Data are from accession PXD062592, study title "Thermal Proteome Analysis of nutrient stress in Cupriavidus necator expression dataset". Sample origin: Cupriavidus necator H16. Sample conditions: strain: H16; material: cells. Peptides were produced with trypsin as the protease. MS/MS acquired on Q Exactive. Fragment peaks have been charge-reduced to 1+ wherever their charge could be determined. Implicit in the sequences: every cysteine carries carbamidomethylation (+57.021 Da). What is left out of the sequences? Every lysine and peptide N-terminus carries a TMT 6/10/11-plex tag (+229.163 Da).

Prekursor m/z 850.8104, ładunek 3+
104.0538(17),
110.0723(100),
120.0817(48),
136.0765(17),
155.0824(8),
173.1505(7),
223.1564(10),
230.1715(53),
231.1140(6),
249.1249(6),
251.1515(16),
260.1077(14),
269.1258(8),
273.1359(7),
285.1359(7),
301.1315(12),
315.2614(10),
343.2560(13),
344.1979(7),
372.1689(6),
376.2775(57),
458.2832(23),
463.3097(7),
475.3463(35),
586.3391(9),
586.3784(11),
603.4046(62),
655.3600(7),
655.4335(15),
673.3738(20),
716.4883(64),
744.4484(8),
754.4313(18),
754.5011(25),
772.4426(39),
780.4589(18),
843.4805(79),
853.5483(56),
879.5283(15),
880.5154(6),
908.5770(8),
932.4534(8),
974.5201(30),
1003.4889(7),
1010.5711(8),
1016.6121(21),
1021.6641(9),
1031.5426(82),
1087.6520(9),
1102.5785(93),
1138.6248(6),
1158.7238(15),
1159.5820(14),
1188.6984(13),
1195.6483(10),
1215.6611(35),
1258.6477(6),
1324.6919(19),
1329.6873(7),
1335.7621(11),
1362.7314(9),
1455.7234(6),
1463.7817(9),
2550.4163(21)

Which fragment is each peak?
104.0538 immonium M; 110.0723 immonium H; 120.0817 immonium F; 136.0765 immonium Y; 223.1564 internal HL-CO; 230.1715 cleaved tag; 231.1140 internal FT-H2O; 249.1249 internal FT; 251.1515 internal HL; 260.1077 internal AMG; 273.1359 internal YH-CO; 301.1315 internal YH; 315.2614 a1; 343.2560 b1; 372.1689 internal AYH; 376.2775 y1; 458.2832 b2; 475.3463 y2; 586.3391 b3; 586.3784 y3-NH3; 603.4046 y3; 655.3600 b4-H2O; 673.3738 b4; 716.4883 y4; 744.4484 a5; 754.4313 b5-H2O; 772.4426 b5; 843.4805 b6; 853.5483 y5; 974.5201 b7; 1016.6121 y6; 1031.5426 b8; 1087.6520 y7; 1102.5785 b9; 1188.6984 y8; 1215.6611 b10; 1335.7621 y9; 1362.7314 b11; 1463.7817 b12; 2550.4163 precursor

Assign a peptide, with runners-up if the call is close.
#1 IDQSVAMGALFTAYHLQVK 99%

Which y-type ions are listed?
y1, y2, y3, y4, y5, y6, y7, y8 and y9.

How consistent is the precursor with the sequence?
Theoretical m/z = 850.8100, thus error = +0.5 ppm.

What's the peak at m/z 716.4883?
The ion y4 accounts for m/z 716.4883: the last 4 residues (LQVK), charge 1+.